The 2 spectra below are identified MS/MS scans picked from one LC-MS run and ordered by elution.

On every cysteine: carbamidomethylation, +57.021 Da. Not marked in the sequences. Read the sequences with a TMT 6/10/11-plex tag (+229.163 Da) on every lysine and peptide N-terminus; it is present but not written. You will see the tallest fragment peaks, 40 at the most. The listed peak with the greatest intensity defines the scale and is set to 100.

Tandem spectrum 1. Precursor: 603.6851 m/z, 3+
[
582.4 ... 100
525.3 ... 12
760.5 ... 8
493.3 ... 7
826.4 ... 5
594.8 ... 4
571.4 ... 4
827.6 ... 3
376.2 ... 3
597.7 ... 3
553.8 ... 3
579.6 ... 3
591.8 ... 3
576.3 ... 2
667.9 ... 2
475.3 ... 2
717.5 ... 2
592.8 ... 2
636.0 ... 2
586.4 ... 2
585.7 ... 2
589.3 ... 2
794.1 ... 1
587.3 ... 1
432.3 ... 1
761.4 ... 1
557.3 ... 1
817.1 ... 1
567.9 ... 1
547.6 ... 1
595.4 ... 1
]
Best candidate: KM[+15.9949]EADGVEVK (99%)
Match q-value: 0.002; Protein match: Protein Red (IK, Q13123)
Peak annotations:
y1	376.2
y2	475.3
b5++	525.3
b6++	553.8
prec-H2O+++	597.7
b8++	667.9
y5	760.5
y5 13C	761.4

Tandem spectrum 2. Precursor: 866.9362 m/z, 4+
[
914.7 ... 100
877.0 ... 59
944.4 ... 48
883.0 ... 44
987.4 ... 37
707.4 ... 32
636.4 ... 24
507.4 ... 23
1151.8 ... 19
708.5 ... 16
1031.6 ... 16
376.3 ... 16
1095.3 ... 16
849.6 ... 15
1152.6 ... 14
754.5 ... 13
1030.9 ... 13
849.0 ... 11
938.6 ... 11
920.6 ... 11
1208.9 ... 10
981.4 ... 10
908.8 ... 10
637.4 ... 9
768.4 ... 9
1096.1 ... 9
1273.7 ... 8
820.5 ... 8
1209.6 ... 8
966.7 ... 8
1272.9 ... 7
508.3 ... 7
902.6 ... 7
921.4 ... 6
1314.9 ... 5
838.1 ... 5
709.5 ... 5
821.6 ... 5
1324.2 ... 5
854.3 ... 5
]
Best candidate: QPSKEEEEEEEEEQLNQTLAEMK (99%)
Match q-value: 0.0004; Protein match: pre-rRNA 2'-O-ribose RNA methyltransferase FTSJ3 (FTSJ3, Q8IY81)
Peak annotations:
y1	376.3
y2	507.4
y2 13C	508.3
y3	636.4
y3 13C	637.4
y4	707.4
y5	820.5
y5 13C	821.6
b12++	966.7
b14++	1095.3
b15++	1151.8
b16++	1208.9
b17++	1272.9

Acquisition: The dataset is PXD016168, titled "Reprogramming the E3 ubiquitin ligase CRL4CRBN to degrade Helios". Species: Homo sapiens. Sample conditions: run type: fraction series; strain: Jurkat; material: cells; health: T-cell acute lymphoblastic leukemia cell line; time: 4 hours; tmt channels: vehicle (DMSO) x3, ALV1 1 µM, ALV2 1 µM; fraction: 2. The sample was digested using trypsin. Fragmentation: CID; instrument: Orbitrap Fusion Lumos. Fragment m/z values are accurate only to about 0.5.